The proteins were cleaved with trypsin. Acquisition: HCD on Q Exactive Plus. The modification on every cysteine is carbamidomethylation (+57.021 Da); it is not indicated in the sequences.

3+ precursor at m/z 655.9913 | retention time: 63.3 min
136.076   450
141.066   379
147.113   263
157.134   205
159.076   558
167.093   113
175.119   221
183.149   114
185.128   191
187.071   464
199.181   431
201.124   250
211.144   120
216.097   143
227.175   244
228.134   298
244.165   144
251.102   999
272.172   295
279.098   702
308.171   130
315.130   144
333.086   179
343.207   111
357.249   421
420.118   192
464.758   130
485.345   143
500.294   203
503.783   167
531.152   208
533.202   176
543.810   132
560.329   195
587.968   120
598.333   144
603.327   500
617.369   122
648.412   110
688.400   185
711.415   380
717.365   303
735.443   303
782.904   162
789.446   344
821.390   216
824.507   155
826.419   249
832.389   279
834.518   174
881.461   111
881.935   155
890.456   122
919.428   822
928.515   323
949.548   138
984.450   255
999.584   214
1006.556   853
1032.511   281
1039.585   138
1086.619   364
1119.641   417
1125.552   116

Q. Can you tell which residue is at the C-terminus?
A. The residue is lysine (K).

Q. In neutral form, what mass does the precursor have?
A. It is 1964.952 Da, since (m/z − 1.00728) × 3 gives that value.

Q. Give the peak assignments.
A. 147.113 -> y1, 357.249 -> y3, 485.345 -> y4, 648.412 -> y5, 735.443 -> y6, 834.518 -> y7, 949.548 -> y8, 1006.556 -> y9, 503.783 -> y9++, 1119.641 -> y10, 560.329 -> y10++, 782.904 -> y14++, 826.419 -> y15++, 890.456 -> y16++, 187.071 -> b2, 315.130 -> b3, 881.461 -> y16-H2O++, 881.935 -> y16-NH3++, 159.076 -> a2, 333.086 -> internal GCD, 420.118 -> internal SGCD, 136.076 -> immonium Y

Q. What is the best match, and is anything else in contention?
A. {"GEQSGCDIIGDVSYKPLK": "high, 99%"}
Probable co-eluting peptide: IISPLTAGNVTVK/2 at m/z 656.90, with 227.175 -> b2, 688.400 -> y7, 789.446 -> y8, 999.584 -> y10, 1086.619 -> y11